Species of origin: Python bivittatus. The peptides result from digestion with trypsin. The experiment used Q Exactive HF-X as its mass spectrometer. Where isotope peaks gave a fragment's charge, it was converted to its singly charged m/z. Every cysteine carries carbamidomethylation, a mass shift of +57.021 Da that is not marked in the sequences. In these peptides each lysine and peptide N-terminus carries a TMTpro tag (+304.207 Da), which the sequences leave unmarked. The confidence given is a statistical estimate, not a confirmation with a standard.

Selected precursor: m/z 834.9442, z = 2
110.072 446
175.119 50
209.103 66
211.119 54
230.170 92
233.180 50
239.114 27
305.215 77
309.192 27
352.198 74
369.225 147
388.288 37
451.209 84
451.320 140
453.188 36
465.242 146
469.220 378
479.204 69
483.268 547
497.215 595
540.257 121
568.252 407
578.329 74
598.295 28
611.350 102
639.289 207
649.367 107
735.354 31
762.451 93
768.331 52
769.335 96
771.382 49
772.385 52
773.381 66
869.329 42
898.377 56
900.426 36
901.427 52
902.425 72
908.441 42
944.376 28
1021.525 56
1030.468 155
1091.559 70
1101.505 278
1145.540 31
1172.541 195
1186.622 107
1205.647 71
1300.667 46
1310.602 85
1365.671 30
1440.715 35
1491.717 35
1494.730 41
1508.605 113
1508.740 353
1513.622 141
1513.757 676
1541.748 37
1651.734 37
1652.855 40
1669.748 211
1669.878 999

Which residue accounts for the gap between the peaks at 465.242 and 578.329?
The step is 113.087; leucine or isoleucine (L/I) has residue mass 113.084 and matches it.

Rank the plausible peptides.
CLALATHDNPPR - 0.99

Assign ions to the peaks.
y1 (175.119); y3 (369.225); y4 (483.268); y5 (598.295); y6 (735.354); y10 (1091.559); b1 (465.242); b2 (578.329); b3 (649.367); b4 (762.451); b8 (1186.622); b9 (1300.667); y3-NH3 (352.198); H immonium (110.072); whole tag (305.215)

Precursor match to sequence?
The error is 0.0 ppm relative to the theoretical m/z of 834.9442.